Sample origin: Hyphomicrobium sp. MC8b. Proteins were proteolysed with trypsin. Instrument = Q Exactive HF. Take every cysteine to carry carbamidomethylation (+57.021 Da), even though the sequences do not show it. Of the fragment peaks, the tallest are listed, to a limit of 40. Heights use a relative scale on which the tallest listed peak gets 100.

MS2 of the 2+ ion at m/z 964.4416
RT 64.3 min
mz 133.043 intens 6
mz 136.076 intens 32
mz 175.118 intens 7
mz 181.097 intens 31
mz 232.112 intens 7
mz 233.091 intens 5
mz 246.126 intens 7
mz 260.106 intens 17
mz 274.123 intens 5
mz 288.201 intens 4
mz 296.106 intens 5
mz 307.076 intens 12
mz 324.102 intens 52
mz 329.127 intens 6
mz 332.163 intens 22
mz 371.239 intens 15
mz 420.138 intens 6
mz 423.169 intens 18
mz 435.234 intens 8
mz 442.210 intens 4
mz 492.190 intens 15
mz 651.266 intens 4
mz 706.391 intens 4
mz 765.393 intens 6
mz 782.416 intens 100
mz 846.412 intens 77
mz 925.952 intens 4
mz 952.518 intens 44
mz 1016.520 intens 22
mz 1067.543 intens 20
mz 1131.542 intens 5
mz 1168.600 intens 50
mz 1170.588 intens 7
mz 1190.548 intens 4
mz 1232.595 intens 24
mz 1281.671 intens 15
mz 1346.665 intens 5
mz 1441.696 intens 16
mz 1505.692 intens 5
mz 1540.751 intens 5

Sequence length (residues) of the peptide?
Length: 16 residues.

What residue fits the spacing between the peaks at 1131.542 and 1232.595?
The peaks are 101.053 apart, matching threonine (T) with residue mass 101.048.

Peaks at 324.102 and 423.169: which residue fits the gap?
The residue mass of valine (V) is 99.068, which matches the gap of 99.067.

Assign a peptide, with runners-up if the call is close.
YCVCITDGIPAQDM[+15.9949]IR (prob. 99%)

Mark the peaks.
immonium C(cam): 133.043
immonium Y: 136.076
y1: 175.118
y2: 288.201
a2: 296.106
b2: 324.102
y3-CH4SO: 371.239
int(CVC): 420.138
b3: 423.169
y3: 435.234
y7-CH4SO: 782.416
y7: 846.412
y9-CH4SO: 952.518
y9: 1016.520
y10-CH4SO: 1067.543
y10: 1131.542
y11-CH4SO: 1168.600
y11: 1232.595
y12-CH4SO: 1281.671
y13: 1505.692